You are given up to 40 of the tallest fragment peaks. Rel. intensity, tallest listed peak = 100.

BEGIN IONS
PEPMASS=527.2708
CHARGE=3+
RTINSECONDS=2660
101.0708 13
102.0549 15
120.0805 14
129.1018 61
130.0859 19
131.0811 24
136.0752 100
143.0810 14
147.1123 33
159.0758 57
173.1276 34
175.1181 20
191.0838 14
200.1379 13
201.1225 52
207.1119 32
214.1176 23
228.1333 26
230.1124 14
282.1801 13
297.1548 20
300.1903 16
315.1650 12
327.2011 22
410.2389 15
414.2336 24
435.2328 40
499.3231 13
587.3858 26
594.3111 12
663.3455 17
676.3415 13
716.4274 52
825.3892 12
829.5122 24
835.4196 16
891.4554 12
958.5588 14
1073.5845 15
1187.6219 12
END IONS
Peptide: TGAYNDEIEAQLKK, 0.99
Error: +1.0 ppm; Bonds covered: 9 of 13
Explained peaks: y1 147.1123, y5 587.3858, y6 716.4274, y7 829.5122, y8 958.5588, y9 1073.5845, y10 1187.6219, y10^2 594.3111, b2 159.0758, b3 230.1124, y1-H2O 129.1018, y1-NH3 130.0859, y4-NH3 499.3231, a2 131.0811, imm(Q) 101.0708, imm(E) 102.0549, imm(Y) 136.0752

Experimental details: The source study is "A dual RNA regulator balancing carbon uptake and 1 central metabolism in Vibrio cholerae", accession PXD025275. Sample origin: Vibrio cholerae O1 biovar El Tor str. N16961. Anti-FLAG co-immunoprecipitation from mid-log LB cultures; SP3 cleanup, reduction, alkylation, trypsin digestion; nanoLC on Acclaim PepMap C18 (50 cm) coupled to Q Exactive Plus; Proteome Discoverer SequestHT search. Experimental condition: material: cell lysate immunoprecipitate; genotype: wild type with SPA-tagged vcdP over-expression plasmid; treatment: anti-FLAG pull-down; medium: LB; time: mid-log phase. Digestion enzyme: trypsin. The instrument was Q Exactive Plus, and the fragmentation method was HCD.